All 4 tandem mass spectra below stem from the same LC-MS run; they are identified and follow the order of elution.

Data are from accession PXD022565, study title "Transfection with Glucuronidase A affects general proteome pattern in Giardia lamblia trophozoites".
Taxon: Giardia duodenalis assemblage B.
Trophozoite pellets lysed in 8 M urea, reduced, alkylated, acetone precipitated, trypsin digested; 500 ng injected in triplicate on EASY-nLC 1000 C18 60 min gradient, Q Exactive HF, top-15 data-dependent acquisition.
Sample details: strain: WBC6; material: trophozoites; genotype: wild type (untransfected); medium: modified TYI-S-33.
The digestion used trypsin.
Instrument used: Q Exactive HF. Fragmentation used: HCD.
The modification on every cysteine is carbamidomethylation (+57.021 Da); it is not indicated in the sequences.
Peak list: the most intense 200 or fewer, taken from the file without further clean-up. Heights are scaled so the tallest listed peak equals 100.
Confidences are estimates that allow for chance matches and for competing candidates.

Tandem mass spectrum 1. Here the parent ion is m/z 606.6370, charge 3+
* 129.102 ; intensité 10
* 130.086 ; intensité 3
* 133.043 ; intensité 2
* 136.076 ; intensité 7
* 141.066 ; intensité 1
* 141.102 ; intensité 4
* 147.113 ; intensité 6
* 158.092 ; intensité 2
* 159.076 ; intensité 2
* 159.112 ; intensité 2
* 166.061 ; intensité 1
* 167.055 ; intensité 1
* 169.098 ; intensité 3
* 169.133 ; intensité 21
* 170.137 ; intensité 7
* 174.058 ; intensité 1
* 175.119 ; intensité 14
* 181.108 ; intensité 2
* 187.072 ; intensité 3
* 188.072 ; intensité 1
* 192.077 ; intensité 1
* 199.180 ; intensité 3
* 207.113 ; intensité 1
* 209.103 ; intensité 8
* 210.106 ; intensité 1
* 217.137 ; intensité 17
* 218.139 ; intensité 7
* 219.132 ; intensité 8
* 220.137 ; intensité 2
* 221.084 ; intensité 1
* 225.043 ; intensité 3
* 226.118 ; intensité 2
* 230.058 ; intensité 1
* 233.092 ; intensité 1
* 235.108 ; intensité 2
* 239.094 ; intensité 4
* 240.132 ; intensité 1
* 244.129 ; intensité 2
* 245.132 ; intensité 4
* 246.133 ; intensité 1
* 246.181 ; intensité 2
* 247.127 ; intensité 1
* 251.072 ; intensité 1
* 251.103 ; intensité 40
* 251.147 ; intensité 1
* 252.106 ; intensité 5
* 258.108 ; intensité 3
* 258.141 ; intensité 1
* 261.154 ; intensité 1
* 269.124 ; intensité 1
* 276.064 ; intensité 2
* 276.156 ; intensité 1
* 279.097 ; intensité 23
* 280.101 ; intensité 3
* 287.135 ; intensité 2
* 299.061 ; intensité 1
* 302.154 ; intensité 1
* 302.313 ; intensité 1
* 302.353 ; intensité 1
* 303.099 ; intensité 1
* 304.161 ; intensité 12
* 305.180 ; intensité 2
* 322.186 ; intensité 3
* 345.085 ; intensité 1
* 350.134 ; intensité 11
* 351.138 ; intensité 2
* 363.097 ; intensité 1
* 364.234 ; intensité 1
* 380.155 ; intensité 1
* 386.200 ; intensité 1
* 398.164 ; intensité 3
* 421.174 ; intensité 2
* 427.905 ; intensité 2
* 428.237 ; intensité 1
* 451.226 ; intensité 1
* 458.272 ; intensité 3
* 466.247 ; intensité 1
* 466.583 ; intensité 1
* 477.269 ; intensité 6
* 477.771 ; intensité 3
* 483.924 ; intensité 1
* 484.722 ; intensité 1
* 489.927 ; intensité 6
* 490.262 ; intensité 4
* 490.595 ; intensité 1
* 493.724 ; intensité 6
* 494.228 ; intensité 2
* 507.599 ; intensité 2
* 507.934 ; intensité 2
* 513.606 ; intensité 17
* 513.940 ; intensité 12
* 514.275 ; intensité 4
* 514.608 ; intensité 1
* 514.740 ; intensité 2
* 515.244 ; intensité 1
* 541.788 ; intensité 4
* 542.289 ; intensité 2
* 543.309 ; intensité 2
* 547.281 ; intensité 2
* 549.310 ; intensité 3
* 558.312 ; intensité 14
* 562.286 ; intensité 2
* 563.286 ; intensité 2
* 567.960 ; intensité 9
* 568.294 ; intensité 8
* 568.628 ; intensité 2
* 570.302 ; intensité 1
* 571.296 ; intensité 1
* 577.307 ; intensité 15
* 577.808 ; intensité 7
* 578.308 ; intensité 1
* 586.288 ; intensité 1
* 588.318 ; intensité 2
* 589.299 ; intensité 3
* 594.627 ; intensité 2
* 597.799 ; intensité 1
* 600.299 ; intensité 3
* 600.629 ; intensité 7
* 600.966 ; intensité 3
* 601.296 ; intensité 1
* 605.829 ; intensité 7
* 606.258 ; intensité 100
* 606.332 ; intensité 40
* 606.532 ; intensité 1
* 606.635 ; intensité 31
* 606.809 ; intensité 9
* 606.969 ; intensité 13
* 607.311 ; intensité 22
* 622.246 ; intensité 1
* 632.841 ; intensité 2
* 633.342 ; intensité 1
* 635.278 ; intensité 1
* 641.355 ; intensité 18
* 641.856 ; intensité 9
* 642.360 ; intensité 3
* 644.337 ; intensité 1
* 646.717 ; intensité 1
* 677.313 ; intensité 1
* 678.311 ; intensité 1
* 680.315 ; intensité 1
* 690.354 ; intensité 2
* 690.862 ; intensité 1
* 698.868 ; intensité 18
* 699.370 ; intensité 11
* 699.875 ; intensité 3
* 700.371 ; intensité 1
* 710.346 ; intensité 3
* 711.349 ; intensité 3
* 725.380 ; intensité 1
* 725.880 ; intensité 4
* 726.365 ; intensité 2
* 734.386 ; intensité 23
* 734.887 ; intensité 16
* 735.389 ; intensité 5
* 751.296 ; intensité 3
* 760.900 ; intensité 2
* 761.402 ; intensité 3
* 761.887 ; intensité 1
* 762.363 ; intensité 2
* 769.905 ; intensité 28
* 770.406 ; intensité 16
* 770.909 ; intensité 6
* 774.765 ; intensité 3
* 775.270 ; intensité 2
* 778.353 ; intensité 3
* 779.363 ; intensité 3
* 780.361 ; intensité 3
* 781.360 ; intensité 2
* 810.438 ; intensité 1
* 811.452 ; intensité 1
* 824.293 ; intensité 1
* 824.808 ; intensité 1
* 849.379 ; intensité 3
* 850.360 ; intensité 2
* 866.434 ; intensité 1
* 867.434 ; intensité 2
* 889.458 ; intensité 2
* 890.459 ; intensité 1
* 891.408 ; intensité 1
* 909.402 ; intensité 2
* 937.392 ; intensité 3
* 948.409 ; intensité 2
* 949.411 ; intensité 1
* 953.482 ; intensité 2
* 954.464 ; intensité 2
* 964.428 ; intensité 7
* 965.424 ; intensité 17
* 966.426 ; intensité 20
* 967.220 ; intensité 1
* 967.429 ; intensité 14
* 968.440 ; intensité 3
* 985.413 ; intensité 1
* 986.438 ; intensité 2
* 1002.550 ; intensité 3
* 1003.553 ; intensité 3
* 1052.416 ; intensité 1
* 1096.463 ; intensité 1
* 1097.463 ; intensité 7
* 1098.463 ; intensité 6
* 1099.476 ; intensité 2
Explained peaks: {"175.119": "y1", "458.272": "y4", "477.269": "y8++", "541.788": "y9++", "577.307": "y10++", "641.355": "y11++", "698.868": "y12++", "734.386": "y13++", "489.927": "y13+++", "769.905": "y14++", "513.606": "y14+++", "567.960": "y15+++", "279.097": "b2", "350.134": "b3", "421.174": "b4", "680.315": "b12++", "158.092": "y1-NH3", "632.841": "y11-NH3++", "690.354": "y12-NH3++", "725.380": "y13-H2O++", "725.880": "y13-NH3++", "760.900": "y14-H2O++", "251.103": "a2", "600.299": "prec-H2O+++", "600.629": "prec-NH3+++", "159.076": "internal AD-CO", "187.072": "internal AD", "207.113": "internal YA-CO", "235.108": "internal YA", "244.129": "internal DK", "258.108": "internal AAD", "386.200": "internal AADK", "136.076": "immonium Y", "252.106": "a2 M+1", "280.101": "b2 M+1", "351.138": "b3 M+1", "477.771": "y8++ M+1", "490.262": "y13+++ M+1", "490.595": "y13+++ M+2", "513.940": "y14+++ M+1", "514.275": "y14+++ M+2", "514.608": "y14+++ M+3", "542.289": "y9++ M+1", "568.294": "y15+++ M+1", "568.628": "y15+++ M+2", "577.808": "y10++ M+1", "578.308": "y10++ M+2", "600.966": "prec-NH3+++ M+1", "601.296": "prec-NH3+++ M+2", "633.342": "y11-NH3++ M+1", "641.856": "y11++ M+1", "642.360": "y11++ M+2", "699.370": "y12++ M+1", "699.875": "y12++ M+2", "700.371": "y12++ M+3", "734.887": "y13++ M+1", "735.389": "y13++ M+2", "761.402": "y14-H2O++ M+1", "770.406": "y14++ M+1", "770.909": "y14++ M+2"}
Putative peptide: DYAADKAEHTTRPVSR as its M+1 isotope
Confidence: 0.99
Calculated mass: 1815.8864 Da
Intensity explained: 41%

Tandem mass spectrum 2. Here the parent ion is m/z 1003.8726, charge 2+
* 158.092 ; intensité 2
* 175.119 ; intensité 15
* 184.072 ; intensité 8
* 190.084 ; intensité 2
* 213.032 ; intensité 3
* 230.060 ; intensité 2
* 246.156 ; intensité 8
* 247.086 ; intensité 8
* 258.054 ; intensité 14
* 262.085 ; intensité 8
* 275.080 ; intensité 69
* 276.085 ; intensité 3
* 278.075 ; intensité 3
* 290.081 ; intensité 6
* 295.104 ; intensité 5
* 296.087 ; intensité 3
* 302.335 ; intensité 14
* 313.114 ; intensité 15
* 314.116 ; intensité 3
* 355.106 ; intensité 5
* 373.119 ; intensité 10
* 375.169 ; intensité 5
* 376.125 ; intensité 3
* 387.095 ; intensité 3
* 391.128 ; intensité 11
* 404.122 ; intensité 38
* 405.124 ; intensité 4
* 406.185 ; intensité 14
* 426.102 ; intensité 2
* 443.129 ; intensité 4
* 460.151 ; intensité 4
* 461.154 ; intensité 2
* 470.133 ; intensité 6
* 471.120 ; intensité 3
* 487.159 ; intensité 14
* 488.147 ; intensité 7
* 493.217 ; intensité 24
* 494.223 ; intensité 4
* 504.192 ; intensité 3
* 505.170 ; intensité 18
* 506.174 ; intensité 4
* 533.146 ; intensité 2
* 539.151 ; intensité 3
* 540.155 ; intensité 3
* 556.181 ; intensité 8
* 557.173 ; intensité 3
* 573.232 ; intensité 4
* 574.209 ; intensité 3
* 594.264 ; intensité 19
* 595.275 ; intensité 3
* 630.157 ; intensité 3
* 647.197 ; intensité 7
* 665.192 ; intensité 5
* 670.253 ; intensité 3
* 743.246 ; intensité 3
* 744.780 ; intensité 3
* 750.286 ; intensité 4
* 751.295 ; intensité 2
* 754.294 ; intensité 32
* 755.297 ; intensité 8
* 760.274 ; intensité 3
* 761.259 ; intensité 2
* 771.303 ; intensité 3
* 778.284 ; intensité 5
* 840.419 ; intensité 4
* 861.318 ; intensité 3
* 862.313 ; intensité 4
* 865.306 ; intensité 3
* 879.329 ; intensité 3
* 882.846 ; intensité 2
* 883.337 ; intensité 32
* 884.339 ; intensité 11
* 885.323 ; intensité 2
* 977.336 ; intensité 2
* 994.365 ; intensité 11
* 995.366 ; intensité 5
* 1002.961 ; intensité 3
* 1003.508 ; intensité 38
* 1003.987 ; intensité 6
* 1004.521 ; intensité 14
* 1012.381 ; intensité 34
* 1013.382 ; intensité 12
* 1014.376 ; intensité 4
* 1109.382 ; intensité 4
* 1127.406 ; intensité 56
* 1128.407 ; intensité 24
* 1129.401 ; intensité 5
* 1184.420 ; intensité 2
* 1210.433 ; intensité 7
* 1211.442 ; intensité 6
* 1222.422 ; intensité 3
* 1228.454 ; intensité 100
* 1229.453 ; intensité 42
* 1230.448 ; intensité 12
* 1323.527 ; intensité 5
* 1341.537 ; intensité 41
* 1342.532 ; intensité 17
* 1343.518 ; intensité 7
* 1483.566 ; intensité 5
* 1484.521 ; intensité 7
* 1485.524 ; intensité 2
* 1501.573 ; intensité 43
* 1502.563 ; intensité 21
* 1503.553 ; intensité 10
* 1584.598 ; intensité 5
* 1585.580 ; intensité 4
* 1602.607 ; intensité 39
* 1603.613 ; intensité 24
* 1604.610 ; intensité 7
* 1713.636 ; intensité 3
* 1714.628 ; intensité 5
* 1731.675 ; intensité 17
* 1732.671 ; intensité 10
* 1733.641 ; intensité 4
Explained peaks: {"175.119": "y1", "246.156": "y2", "406.185": "y3", "493.217": "y4", "594.264": "y5", "754.294": "y6", "883.337": "y7", "1012.381": "y8", "1127.406": "y9", "1228.454": "y10", "1341.537": "y11", "1501.573": "y12", "1602.607": "y13", "275.080": "b2", "404.122": "b3", "505.170": "b4", "778.284": "b6", "879.329": "b7", "994.365": "b8", "158.092": "y1-NH3", "1210.433": "y10-H2O", "1323.527": "y11-H2O", "1483.566": "y12-H2O", "1584.598": "y13-H2O", "1585.580": "y13-NH3", "1713.636": "y14-H2O", "1714.628": "y14-NH3", "258.054": "b2-NH3", "387.095": "b3-NH3", "487.159": "b4-H2O", "488.147": "b4-NH3", "760.274": "b6-H2O", "761.259": "b6-NH3", "861.318": "b7-H2O", "862.313": "b7-NH3", "977.336": "b8-NH3", "247.086": "a2", "376.125": "a3", "750.286": "a6", "262.085": "internal TC", "290.081": "internal CE", "373.119": "internal CET-H2O", "375.169": "internal TCL", "391.128": "internal CET", "276.085": "b2 M+1", "405.124": "b3 M+1", "494.223": "y4 M+1", "506.174": "b4 M+1", "751.295": "a6 M+1", "755.297": "y6 M+1", "884.339": "y7 M+1", "995.366": "b8 M+1", "1013.382": "y8 M+1", "1014.376": "y8 M+2", "1128.407": "y9 M+1", "1129.401": "y9 M+2", "1211.442": "y10-H2O M+1", "1229.453": "y10 M+1", "1230.448": "y10 M+2", "1342.532": "y11 M+1", "1603.613": "y13 M+1", "1604.610": "y13 M+2"}
Putative peptide: NCETCLTDEECTSCAR as its M+1 isotope
Confidence: 0.99
Calculated mass: 2004.7282 Da
Intensity explained: 76%

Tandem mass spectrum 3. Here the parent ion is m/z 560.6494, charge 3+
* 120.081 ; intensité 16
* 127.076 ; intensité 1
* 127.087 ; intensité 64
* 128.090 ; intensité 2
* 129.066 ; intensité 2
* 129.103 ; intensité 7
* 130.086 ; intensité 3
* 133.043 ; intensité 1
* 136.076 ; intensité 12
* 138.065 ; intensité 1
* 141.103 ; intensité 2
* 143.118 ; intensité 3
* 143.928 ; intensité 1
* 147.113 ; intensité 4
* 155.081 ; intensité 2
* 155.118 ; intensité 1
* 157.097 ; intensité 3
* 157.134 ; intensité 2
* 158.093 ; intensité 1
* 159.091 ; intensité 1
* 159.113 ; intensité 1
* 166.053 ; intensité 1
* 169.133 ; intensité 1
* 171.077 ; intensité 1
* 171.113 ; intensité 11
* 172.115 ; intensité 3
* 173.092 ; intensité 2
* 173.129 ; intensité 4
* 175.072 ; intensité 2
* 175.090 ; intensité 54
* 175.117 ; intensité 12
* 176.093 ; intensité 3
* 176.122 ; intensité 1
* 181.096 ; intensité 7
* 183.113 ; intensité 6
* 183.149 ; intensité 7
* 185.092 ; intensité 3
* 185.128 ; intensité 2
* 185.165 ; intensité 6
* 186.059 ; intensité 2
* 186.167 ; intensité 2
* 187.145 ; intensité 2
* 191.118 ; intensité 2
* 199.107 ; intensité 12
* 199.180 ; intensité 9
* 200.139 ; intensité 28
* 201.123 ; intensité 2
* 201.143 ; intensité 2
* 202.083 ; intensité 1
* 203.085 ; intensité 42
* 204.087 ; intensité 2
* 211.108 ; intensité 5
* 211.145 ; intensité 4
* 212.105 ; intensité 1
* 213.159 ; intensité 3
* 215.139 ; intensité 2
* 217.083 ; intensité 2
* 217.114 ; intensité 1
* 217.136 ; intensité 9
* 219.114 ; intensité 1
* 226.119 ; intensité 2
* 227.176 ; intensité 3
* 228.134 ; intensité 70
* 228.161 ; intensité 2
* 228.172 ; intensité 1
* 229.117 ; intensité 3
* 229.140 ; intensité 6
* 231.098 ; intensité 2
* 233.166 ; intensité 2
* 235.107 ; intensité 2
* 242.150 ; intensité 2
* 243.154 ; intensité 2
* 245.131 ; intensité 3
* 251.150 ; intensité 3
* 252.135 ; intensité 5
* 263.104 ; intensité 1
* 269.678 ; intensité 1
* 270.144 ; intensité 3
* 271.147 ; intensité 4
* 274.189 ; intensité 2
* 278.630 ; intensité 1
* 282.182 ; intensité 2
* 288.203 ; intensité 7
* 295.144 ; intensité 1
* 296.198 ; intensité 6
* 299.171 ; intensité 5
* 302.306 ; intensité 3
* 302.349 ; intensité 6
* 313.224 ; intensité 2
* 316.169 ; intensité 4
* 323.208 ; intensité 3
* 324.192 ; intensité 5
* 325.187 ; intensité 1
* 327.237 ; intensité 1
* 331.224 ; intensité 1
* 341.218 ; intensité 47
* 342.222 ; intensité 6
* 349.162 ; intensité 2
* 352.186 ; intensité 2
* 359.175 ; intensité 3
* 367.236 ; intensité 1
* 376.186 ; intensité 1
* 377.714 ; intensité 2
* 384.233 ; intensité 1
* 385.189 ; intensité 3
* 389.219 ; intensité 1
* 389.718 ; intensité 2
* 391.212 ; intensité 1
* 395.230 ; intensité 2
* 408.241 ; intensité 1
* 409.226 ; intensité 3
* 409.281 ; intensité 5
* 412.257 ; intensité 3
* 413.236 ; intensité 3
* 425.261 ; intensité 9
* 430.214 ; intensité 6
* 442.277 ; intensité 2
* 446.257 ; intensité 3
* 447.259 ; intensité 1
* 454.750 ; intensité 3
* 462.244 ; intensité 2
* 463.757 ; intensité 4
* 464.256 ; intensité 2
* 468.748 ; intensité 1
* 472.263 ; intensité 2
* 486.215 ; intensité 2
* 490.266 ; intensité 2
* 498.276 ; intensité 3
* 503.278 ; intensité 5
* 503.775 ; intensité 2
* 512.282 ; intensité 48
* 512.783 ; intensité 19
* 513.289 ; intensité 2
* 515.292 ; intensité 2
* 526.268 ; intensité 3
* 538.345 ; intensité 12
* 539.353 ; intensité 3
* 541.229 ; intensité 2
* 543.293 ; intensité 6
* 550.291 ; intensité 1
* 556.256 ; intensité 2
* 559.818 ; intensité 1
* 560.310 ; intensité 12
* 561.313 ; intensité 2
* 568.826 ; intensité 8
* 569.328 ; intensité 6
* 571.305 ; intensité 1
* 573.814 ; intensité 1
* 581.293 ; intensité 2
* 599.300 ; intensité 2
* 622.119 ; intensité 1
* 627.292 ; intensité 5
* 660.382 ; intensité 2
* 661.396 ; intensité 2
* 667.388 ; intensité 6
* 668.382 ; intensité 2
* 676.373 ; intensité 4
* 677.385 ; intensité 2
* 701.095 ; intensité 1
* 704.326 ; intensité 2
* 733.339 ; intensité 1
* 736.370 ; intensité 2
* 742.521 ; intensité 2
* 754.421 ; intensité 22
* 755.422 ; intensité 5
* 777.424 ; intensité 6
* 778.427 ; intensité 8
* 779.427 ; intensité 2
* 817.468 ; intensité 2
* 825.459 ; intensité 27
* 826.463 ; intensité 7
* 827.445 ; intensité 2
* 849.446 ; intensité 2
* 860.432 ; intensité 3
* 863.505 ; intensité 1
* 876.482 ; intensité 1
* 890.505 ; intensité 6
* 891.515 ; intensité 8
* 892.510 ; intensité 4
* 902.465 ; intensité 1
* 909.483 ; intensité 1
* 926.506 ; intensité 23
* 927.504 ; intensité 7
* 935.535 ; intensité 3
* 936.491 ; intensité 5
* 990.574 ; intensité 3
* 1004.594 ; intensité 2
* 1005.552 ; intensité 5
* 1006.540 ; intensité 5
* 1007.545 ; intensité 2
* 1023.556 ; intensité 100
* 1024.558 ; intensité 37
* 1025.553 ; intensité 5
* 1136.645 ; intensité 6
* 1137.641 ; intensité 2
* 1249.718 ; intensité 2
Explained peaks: {"175.117": "y1", "288.203": "y2", "425.261": "y3", "538.345": "y4", "269.678": "y4++", "667.388": "y5", "754.421": "y6", "377.714": "y6++", "825.459": "y7", "413.236": "y7++", "926.506": "y8", "463.757": "y8++", "1023.556": "y9", "512.282": "y9++", "1136.645": "y10", "568.826": "y10++", "1249.718": "y11", "203.085": "b2", "316.169": "b3", "430.214": "b4", "543.293": "b5", "158.093": "y1-NH3", "909.483": "y8-NH3", "454.750": "y8-H2O++", "1005.552": "y9-H2O", "1006.540": "y9-NH3", "503.278": "y9-H2O++", "526.268": "b5-NH3", "175.090": "a2", "155.081": "internal TA-H2O", "171.113": "internal PT-CO", "173.092": "internal TA", "181.096": "internal PT-H2O", "183.149": "internal LP-CO", "199.107": "internal PT", "199.180": "internal LL-CO", "200.139": "internal IN-CO", "211.145": "internal LP", "217.083": "internal SE", "217.136": "internal MI-CO", "227.176": "internal LL", "228.134": "internal IN", "245.131": "internal MI", "251.150": "internal LH", "252.135": "internal PTA-H2O", "270.144": "internal PTA", "341.218": "internal INL", "359.175": "internal MIN", "599.300": "internal PTASEL", "172.115": "internal PT-CO M+1", "176.093": "a2 M+1", "176.122": "y1 M+1", "201.143": "internal IN-CO M+1", "204.087": "b2 M+1", "342.222": "internal INL M+1", "464.256": "y8++ M+1", "503.775": "y9-H2O++ M+1", "512.783": "y9++ M+1", "513.289": "y9++ M+2", "539.353": "y4 M+1", "569.328": "y10++ M+1", "755.422": "y6 M+1", "826.463": "y7 M+1", "927.504": "y8 M+1", "1007.545": "y9-NH3 M+1", "1024.558": "y9 M+1", "1025.553": "y9 M+2", "1137.641": "y10 M+1"}
Putative peptide: AMINLLPTASELHLR as its M+1 isotope
Confidence: 0.99
Calculated mass: 1677.9236 Da
Intensity explained: 65%

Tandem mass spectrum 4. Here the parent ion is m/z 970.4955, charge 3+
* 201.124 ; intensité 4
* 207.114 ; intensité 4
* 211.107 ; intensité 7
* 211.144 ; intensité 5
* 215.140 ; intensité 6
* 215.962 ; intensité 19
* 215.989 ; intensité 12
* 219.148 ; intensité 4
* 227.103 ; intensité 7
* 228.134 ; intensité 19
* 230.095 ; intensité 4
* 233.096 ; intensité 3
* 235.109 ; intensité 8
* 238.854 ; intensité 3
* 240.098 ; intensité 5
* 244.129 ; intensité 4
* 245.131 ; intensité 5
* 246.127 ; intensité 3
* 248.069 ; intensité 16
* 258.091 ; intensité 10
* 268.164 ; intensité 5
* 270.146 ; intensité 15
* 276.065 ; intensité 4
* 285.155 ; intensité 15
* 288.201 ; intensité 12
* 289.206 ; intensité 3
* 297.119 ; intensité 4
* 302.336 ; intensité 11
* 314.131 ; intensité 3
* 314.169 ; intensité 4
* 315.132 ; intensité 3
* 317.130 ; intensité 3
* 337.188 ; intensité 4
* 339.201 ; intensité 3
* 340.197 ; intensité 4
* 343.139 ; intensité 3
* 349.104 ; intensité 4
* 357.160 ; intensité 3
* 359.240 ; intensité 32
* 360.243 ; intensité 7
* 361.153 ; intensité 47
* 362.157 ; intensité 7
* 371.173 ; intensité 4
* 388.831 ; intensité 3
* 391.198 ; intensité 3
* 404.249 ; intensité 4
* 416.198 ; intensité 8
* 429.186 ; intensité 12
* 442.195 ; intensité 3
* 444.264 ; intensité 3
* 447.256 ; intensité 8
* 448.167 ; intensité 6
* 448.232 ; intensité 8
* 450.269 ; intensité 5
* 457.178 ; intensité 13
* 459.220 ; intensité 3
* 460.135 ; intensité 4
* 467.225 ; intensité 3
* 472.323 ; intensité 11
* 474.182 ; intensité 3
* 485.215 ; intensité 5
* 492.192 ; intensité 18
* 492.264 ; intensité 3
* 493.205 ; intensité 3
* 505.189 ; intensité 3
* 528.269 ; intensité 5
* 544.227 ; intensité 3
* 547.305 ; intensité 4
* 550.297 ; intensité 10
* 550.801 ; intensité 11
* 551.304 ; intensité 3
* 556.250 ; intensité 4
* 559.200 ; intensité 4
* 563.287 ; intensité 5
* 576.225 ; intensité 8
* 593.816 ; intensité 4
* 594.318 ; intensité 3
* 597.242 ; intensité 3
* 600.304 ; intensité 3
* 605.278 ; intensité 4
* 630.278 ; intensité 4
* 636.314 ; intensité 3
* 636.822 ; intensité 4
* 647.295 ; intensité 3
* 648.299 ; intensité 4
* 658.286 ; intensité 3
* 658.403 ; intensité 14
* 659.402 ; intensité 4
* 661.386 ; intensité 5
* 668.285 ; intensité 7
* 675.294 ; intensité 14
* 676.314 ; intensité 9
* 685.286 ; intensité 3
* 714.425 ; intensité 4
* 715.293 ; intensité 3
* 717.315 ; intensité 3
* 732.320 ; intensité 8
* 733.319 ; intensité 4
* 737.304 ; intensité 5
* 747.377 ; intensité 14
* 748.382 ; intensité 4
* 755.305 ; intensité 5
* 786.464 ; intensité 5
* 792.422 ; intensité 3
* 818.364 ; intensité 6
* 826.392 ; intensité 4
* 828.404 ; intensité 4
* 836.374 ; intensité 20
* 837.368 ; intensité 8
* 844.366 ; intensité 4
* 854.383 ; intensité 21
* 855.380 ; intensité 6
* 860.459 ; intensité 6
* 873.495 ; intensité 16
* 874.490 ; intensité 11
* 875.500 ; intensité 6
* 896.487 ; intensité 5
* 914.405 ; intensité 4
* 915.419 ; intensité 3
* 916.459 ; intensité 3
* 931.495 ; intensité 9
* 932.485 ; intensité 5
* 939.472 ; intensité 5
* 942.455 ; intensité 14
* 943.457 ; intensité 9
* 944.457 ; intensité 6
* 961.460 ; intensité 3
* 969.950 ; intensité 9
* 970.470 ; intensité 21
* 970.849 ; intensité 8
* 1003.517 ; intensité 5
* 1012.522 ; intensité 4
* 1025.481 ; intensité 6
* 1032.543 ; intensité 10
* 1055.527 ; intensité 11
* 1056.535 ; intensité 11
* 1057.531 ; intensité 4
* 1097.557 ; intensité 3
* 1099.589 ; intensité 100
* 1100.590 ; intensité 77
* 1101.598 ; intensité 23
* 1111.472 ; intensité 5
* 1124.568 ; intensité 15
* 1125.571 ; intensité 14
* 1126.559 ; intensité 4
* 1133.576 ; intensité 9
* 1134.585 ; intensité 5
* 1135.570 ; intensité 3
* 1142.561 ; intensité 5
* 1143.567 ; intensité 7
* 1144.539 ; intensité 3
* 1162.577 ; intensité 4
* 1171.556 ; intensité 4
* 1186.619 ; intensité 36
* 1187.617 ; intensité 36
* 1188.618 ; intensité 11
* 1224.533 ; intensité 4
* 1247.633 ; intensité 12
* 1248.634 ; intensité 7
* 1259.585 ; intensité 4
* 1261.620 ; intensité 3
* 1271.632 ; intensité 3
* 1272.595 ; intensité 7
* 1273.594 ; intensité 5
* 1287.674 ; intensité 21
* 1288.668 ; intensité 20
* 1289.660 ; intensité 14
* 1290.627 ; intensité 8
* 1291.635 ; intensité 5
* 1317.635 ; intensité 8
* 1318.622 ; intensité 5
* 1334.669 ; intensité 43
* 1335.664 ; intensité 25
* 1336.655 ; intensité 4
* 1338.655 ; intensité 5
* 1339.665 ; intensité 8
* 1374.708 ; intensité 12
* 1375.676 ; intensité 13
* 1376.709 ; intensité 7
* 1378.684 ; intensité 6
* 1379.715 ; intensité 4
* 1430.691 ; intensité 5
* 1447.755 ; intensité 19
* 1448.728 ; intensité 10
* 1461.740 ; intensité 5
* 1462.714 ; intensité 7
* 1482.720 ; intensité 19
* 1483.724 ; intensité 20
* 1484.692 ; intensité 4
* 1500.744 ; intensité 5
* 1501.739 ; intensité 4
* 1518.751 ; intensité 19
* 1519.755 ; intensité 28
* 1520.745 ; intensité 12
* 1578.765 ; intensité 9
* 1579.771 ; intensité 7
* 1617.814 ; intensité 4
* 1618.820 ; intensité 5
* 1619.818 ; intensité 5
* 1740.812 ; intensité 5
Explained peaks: {"288.201": "y2", "359.240": "y3", "472.323": "y4", "658.403": "y5", "786.464": "y6", "873.495": "y7", "1099.589": "y9", "550.297": "y9++", "1186.619": "y10", "593.816": "y10++", "1287.674": "y11", "1374.708": "y12", "1461.740": "y13", "1518.751": "y14", "1617.814": "y15", "228.134": "b2", "285.155": "b3", "416.198": "b4", "576.225": "b5", "675.294": "b6", "732.320": "b7", "942.455": "b9", "1055.527": "b10", "1142.561": "b11", "1500.744": "y14-H2O", "211.107": "b2-NH3", "559.200": "b5-NH3", "715.293": "b7-NH3", "1124.568": "b11-H2O", "1271.632": "b12-H2O", "1272.595": "b12-NH3", "647.295": "a6", "244.129": "internal VGS", "268.164": "internal GPL", "317.130": "internal QGM", "391.198": "internal SFVG", "442.195": "internal PESQ", "448.167": "internal GMCV", "289.206": "y2 M+1", "360.243": "y3 M+1", "550.801": "y9++ M+1", "551.304": "y9++ M+2", "594.318": "y10++ M+1", "648.299": "a6 M+1", "659.402": "y5 M+1", "733.319": "b7 M+1", "874.490": "y7 M+1", "875.500": "y7 M+2", "943.457": "b9 M+1", "944.457": "b9 M+2", "1056.535": "b10 M+1", "1057.531": "b10 M+2", "1100.590": "y9 M+1", "1101.598": "y9 M+2", "1125.571": "b11-H2O M+1", "1143.567": "b11 M+1", "1187.617": "y10 M+1", "1188.618": "y10 M+2", "1273.594": "b12-NH3 M+1", "1288.668": "y11 M+1", "1501.739": "y14-H2O M+1", "1519.755": "y14 M+1", "1618.820": "y15 M+1", "1619.818": "y15 M+2"}
Putative peptide: VQGMCVGPLLSFVGSSTSPESQWIALR as its M+3 isotope
Confidence: 0.99
Calculated mass: 2905.4466 Da
Intensity explained: 45%